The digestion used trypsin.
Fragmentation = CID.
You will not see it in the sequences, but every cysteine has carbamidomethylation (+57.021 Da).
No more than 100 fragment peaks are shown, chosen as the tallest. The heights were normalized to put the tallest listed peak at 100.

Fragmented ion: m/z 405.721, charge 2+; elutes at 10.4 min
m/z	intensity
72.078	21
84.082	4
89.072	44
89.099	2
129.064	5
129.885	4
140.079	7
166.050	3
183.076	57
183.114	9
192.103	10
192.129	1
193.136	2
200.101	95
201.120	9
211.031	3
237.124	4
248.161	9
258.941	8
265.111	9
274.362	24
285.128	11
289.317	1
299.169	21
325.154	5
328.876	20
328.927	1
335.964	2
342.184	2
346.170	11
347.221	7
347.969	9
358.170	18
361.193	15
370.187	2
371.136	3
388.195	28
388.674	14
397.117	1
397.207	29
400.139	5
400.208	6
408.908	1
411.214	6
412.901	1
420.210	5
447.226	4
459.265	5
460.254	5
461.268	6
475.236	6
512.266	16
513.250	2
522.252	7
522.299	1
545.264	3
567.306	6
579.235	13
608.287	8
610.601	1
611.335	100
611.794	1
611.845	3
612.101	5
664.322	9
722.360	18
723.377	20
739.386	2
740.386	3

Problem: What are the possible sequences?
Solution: AQVTYTK (confidence 95%)

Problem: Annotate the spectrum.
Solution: 611.335 (y5+), 200.101 (b2+), 183.076 (b2-NH3+), 397.207 (parent-NH3++), 72.078 (Imm-V), 299.169 (b3+), 722.360 (y6-NH3+), 512.266 (y4+), 361.193 (y6-H2O++), 201.120 (internal VT), 248.161 (y2+), 664.322 (b6+), 411.214 (y3+), 545.264 (b5-H2O+), 739.386 (y6+)

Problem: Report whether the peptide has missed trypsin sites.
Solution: No.

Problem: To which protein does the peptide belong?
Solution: Lipoprotein (HFX_0491, I3R1W2), residues 67 to 73.

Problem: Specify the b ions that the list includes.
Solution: b2, b3 and b6.